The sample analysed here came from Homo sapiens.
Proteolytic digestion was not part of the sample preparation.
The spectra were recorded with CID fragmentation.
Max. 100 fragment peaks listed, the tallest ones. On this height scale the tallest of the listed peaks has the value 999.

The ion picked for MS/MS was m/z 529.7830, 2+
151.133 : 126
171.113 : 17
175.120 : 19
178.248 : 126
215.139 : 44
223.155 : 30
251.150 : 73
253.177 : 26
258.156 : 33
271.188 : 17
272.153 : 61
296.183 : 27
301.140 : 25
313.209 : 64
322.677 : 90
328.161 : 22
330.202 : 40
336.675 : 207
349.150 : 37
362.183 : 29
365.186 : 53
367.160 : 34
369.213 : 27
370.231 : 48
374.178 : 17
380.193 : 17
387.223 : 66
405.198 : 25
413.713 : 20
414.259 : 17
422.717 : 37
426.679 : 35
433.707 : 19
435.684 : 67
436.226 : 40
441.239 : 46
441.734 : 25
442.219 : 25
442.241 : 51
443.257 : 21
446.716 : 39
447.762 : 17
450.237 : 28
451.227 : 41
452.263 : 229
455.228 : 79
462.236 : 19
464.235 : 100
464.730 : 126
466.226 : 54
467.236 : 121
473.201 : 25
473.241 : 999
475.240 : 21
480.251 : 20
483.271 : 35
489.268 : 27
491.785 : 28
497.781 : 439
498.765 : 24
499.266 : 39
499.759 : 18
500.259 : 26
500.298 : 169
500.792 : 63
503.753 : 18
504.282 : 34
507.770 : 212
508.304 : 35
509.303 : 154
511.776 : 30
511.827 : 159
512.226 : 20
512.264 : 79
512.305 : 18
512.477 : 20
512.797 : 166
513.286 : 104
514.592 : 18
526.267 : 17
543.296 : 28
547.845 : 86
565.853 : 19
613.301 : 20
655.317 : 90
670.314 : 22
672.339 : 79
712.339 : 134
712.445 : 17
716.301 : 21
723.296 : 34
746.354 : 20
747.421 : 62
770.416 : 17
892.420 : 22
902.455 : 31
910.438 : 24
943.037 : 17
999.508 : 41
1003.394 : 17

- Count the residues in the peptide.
  9 residues in total.

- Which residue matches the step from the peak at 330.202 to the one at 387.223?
  Here the gap is 57.021, a match for glycine (G) with its residue mass of 57.021.

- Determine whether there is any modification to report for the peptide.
  No, nothing to report.

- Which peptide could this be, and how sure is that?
  1) RRTEEGPTL (very strong, 99%)

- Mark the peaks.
    215.139 y2-H2O
  272.153 b4^2
  296.183 b2-NH3
  313.209 b2
  328.161 b5-NH3^2
  330.202 y3
  336.675 b5^2
  365.186 b6^2
  369.213 y4-H2O
  387.223 y4
  405.198 b7-NH3^2
  413.713 b7^2
  414.259 b3
  455.228 b8-H2O^2
  464.235 b8^2
  526.267 b4-NH3
  543.296 b4
  655.317 b5-NH3
  672.339 b5
  712.339 b6-NH3
  746.354 y7
  902.455 y8
  910.438 b8-NH3

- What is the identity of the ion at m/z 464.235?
  The ion observed at m/z 464.235 is b8^2. It represents the first 8 residues (RRTEEGPT), charge 2+.

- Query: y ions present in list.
  y3, y4, y7 and y8.

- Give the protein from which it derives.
  Matrin-3 (MATR3, P43243), residues 148 to 156.